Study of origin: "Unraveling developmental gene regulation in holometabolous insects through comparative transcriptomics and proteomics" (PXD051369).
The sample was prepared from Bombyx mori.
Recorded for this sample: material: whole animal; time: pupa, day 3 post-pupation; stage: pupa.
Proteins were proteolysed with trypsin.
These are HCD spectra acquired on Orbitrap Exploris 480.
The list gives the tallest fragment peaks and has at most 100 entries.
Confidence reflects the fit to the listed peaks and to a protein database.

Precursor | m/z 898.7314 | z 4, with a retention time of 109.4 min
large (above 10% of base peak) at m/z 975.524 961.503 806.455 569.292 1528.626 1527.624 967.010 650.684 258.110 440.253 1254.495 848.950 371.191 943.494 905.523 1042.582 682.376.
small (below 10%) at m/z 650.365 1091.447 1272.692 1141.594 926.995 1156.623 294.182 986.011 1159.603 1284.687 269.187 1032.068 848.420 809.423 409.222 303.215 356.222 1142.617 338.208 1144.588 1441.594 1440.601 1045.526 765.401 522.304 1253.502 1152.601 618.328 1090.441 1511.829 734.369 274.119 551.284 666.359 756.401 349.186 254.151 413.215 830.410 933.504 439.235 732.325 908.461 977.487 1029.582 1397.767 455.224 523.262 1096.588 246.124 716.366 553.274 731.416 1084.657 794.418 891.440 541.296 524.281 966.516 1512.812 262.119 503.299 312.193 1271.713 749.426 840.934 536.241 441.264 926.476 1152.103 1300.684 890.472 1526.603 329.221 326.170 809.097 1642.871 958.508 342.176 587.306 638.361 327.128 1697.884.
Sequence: ETLDKFNIPTIQELPGVGQNLQNHVGVQLSFR
Est. probability: 0.99
Formula: C160H255N45O49
Precursor mass error: +3.3 ppm
Bonds covered: 22 of 31
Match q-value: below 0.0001
Protein match: Glucose-methanol-choline oxidoreductase N-terminal domain-containing protein (A0A8R2M2G7)
Protein positions: 335-366
Taxon: Bombyx mori
Measured neutral mass: 3590.896 Da
Residues whose order the peaks leave open: E1-K5, P9-T10, G16-V17, G18-Q19, S30-R32
Peak identities: 409.222 = y3, 522.304 = y4, 650.365 = y5, 749.426 = y6, 806.455 = y7, 905.523 = y8, 1042.582 = y9, 1156.623 = y10, 1284.687 = y11, 1397.767 = y12, 1511.829 = y13, 756.401 = y13++, 848.950 = y15++, 926.995 = y17++, 618.328 = y17+++, 975.524 = y18++, 650.684 = y18+++, 1032.068 = y19++, 1096.588 = y20++, 587.306 = b5, 734.369 = b6, 848.420 = b7, 961.503 = b8, 1159.603 = b10, 1272.692 = b11, 765.401 = b13++, 1642.871 = b14, 731.416 = y6-H2O, 966.516 = y18-H2O++, 967.010 = y18-NH3++, 1152.103 = y21-NH3++, 326.170 = b3-H2O, 569.292 = b5-H2O, 716.366 = b6-H2O, 830.410 = b7-H2O, 943.494 = b8-H2O, 1141.594 = b10-H2O, 890.472 = b16-NH3++, 933.504 = a8, 254.151 = int. PGV, 258.110 = int. QE, 262.119 = int. FN, 294.182 = int. IPT-H2O, 312.193 = int. IPT, 342.176 = int. GVGQ, 371.191 = int. IQE, 413.215 = int. GQNL, 439.235 = int. PGVGQ, 440.253 = int. PTIQ, 503.299 = int. KFNI, 553.274 = int. PGVGQN, 682.376 = int. PTIQEL, 1152.601 = y21-NH3++ iso1